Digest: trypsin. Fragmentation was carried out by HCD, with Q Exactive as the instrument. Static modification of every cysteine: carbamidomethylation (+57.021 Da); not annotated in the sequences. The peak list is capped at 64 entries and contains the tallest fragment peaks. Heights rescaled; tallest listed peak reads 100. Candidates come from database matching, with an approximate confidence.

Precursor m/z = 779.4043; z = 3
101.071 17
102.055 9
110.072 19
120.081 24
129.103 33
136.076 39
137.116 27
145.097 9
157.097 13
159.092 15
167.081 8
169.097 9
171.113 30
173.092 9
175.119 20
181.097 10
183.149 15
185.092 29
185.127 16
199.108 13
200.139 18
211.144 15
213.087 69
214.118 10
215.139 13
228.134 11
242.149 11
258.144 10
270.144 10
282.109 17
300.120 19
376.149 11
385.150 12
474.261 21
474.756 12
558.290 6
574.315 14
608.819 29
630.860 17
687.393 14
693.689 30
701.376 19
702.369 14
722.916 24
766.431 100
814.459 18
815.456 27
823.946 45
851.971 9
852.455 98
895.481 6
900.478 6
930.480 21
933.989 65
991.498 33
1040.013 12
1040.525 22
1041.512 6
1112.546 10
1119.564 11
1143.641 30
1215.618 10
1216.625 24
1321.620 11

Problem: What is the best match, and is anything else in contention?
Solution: {"LGSPDYGN[+0.9840]SALLSLPGYRPTTR": "99%"}

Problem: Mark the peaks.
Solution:
m/z 136.076: imm(Y)
m/z 157.097: SP-CO internal
m/z 167.081: SP-H2O internal
m/z 171.113: b2
m/z 175.119: y1
m/z 181.097: PT-H2O internal
m/z 183.149: LP-CO internal
m/z 185.092: SP internal
m/z 185.127: AL internal
m/z 199.108: PT internal
m/z 211.144: LP internal
m/z 213.087: PD internal
m/z 258.144: b3
m/z 282.109: SPD-H2O internal
m/z 300.120: SPD internal
m/z 376.149: PDY internal
m/z 474.261: y4
m/z 574.315: y10 2+
m/z 630.860: y11 2+
m/z 687.393: y12 2+
m/z 693.689: y19 3+
m/z 722.916: y13 2+
m/z 766.431: y14 2+
m/z 823.946: y15 2+
m/z 852.455: y16 2+
m/z 930.480: y8-NH3
m/z 933.989: y17 2+
m/z 991.498: y18 2+
m/z 1040.013: y19 2+